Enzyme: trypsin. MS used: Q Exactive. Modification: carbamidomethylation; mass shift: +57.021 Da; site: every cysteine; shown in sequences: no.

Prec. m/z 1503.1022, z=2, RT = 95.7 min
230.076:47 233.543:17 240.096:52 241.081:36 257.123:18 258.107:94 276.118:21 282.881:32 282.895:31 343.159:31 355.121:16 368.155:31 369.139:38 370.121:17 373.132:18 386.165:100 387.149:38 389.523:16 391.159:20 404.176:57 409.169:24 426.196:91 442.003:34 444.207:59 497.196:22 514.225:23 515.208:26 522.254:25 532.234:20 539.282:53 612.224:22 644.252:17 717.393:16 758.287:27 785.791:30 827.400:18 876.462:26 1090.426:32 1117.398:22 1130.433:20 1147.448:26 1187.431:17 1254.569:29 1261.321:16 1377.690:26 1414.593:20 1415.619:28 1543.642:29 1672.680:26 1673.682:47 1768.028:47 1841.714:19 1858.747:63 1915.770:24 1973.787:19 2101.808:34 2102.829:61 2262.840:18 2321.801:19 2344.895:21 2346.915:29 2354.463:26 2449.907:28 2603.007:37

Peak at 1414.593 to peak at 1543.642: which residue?
Observed difference: 129.049. Matching residue: glutamate (E). Residue mass: 129.043.

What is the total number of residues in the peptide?
27 residues in total.

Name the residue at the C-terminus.
The residue is glutamine (Q).

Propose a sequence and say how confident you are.
DNLTLWTSDHACEEGEGGEGGEEQQEQ
P(correct): 99%

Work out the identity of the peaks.
b2 (230.076) | internal-QQ (257.123) | y2-H2O (258.107) | y2 (276.118) | b3 (343.159) | internal-EGEG (373.132) | y3-H2O (386.165) | y3-NH3 (387.149) | y3 (404.176) | b4-H2O (426.196) | b4 (444.207) | y4-H2O (514.225) | y4-NH3 (515.208) | y4 (532.234) | b5-H2O (539.282) | y5-NH3 (644.252) | y10 (1090.426) | y11 (1147.448) | b11 (1254.569) | b12 (1414.593) | b13 (1543.642) | b14 (1672.680) | b14 13C (1673.682) | b16-NH3 (1841.714) | b16 (1858.747) | b17 (1915.770) | y21 (2262.840)

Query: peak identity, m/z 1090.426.
m/z 1090.426 is identified as y10, representing the last 10 residues (GEGGEEQQEQ), charge 1+.

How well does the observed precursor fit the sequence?
The calculated value is m/z 1503.1023, and the resulting error is -0.1 ppm.

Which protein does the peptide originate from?
14-3-3 domain-containing protein (ywhaq, A0A671YNB7), residues 241 to 267.